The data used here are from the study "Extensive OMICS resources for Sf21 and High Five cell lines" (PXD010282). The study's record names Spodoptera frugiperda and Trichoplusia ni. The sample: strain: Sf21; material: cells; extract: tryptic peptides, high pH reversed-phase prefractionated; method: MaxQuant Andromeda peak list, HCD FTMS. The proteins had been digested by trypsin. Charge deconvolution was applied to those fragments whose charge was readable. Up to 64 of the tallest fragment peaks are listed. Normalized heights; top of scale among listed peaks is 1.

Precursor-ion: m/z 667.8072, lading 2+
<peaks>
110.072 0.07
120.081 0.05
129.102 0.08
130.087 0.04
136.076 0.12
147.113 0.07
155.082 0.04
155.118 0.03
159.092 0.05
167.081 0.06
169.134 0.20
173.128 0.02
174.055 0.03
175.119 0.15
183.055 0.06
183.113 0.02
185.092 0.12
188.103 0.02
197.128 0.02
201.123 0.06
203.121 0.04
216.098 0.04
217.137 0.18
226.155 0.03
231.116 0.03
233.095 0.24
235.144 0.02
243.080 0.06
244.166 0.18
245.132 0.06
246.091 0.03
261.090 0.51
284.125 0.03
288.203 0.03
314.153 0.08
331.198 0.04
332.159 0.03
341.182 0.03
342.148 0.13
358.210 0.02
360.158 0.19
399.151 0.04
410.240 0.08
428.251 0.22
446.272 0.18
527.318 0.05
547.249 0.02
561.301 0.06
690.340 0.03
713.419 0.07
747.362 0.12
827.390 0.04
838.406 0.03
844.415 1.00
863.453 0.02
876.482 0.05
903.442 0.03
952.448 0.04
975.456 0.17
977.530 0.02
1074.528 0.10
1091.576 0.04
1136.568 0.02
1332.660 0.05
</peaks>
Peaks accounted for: [(844.415, "y8"), (261.090, "b2"), (233.095, "a2"), (360.158, "b3"), (446.272, "y4"), (975.456, "y9"), (175.119, "y1"), (342.148, "b3-H2O"), (747.362, "y7"), (1074.528, "y10"), (561.301, "y5"), (243.080, "b2-H2O"), (201.123, "int. SL"), (827.390, "y8-NH3"), (203.121, "int. MV-CO"), (155.082, "int. PG"), (399.151, "int. PGED"), (284.125, "int. PGE"), (690.340, "y6"), (288.203, "y2"), (231.116, "int. MV"), (173.128, "int. SL-CO"), (183.113, "int. SL-H2O"), (358.210, "y3-NH3")]
Assignment: EMVMPGEDASLR (0.99)
Modifications: none | Explained intensity: 57% | Bonds covered: 9 of 11 | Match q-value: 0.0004 | Neutral mass: 1333.600 Da | Order not fixed by the main ion series: E1-M2, A9-S10